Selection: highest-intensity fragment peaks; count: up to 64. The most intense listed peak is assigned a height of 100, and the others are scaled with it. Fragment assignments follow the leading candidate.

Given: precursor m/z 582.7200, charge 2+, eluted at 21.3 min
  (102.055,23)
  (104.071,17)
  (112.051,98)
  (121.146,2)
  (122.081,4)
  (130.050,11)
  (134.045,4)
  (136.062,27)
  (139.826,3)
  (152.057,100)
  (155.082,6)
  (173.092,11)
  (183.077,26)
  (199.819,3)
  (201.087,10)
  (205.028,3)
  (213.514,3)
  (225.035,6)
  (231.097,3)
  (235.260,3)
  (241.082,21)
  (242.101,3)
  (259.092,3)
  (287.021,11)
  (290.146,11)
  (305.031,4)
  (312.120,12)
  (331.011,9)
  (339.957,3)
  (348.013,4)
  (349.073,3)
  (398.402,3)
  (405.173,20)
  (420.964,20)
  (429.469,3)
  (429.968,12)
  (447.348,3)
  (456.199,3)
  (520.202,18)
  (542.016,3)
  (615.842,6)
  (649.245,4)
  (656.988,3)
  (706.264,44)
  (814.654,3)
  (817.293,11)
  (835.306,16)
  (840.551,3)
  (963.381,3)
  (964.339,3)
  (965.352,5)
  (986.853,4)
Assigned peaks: 102.055 is a1+; 134.045 is y1+; 173.092 is a2+; 183.077 is b2-H2O+; 201.087 is b2+; 290.146 is y2+; 312.120 is b3-H2O+; 405.173 is y3+; 520.202 is y4+; 649.245 is y5+; 706.264 is y6+; 817.293 is y7-H2O+; 835.306 is y7+
Potential peptides:
#1 EAEEGEDDRD (prob. 99%)
Calculated mass: 1163.4215 Da; Precursor mass error: +3.4 ppm; Share of listed intensity explained: 33%; Residues whose order the peaks leave open: E1-A2

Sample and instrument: The sample is from Homo sapiens. Recorded for this sample: method: Q Exactive. The method of fragmentation was HCD.